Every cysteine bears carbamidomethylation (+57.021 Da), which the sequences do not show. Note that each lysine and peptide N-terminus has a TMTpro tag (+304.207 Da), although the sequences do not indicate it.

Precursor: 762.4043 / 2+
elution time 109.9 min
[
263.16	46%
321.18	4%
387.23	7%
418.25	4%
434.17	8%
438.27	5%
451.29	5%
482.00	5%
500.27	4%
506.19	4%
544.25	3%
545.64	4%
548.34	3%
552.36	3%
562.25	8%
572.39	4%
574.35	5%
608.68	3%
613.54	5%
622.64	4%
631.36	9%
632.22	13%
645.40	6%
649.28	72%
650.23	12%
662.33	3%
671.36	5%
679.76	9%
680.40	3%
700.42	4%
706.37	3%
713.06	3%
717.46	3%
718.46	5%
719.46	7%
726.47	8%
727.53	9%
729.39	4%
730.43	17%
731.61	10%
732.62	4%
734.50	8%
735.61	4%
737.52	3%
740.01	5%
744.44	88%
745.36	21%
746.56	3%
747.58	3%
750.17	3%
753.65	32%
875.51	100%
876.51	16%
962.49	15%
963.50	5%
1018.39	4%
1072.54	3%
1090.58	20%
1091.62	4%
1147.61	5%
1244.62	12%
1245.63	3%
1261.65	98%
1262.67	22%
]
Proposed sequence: SQEILSQGNPF
Reliability: almost certain
Mods: only the fixed ones
Chemical formula: C61[13C]7H107N15[15N]2O22
Calculated mass: 1522.7952 Da
Error: -0.8 ppm
Backbone bonds with an ion: 5 of 10
Source protein: Chromodomain-helicase-DNA-binding protein 8 (CHD8, Q9HCK8)
Measured neutral mass: 1522.794 Da
Specificity: one end was not made by the enzyme
Matched peaks:
- 263.16: y2
- 434.17: y4
- 544.25: y5-18
- 562.25: y5
- 631.36: b3-18
- 632.22: b3-17 or y6-17
- 649.28: y6
- 650.23: y6 13C
- 734.50: a4
- 744.44: b4-18
- 753.65: p-18^2
- 875.51: y8 or b5
- 962.49: b6
- 963.50: b6 13C
- 1072.54: b7-18
- 1090.58: b7
- 1091.62: b7 13C
- 1147.61: b8
- 1244.62: b9-17
- 1245.63: b9-17 13C
- 1261.65: b9
- 1262.67: b9 13C

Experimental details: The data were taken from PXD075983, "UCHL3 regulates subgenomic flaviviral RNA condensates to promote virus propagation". The biological source of the sample is Homo sapiens. Proteins were subjected to digestion with trypsin. Fragmentation was carried out by CID, with Q Exactive HF as the instrument. Low-resolution MS/MS; allow 0.5 m/z on fragment masses.